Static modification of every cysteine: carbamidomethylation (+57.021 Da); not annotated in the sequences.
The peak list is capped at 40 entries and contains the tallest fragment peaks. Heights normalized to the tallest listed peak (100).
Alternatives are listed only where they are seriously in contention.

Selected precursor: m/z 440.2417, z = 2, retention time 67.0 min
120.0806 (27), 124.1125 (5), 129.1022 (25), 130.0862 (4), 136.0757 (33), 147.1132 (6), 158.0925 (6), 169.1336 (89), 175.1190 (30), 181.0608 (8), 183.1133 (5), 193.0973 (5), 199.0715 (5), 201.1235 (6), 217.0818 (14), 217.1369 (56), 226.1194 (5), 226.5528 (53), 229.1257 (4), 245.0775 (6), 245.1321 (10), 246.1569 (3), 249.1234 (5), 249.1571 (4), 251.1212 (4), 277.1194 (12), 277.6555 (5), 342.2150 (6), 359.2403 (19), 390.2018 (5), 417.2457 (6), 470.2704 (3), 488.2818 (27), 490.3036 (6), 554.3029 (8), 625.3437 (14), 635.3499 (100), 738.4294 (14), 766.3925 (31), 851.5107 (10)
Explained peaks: y1 = 175.1190, y2 = 246.1569, y3 = 359.2403, y4 = 488.2818, y5 = 635.3499, y6 = 766.3925, b2 = 245.1321, y1-NH3 = 158.0925, y3-NH3 = 342.2150, y4-H2O = 470.2704, a2 = 217.1369, internal FE-CO = 249.1234, internal FE = 277.1194, internal FEL = 390.2018, Imm-F = 120.0806
Suggested sequence: LMFELAR
Confidence: weak, 50%
Close rivals: LMFEIAR (weak, 50%)
These differ only by I and L, which have the same mass.

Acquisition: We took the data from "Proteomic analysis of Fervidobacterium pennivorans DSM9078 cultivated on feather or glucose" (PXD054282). Origin (species): Fervidobacterium pennivorans DSM 9078. Experimental condition: strain: DSM 9078; genome: CP003260. The digestion used trypsin. The instrument in this experiment was Orbitrap Exploris 480.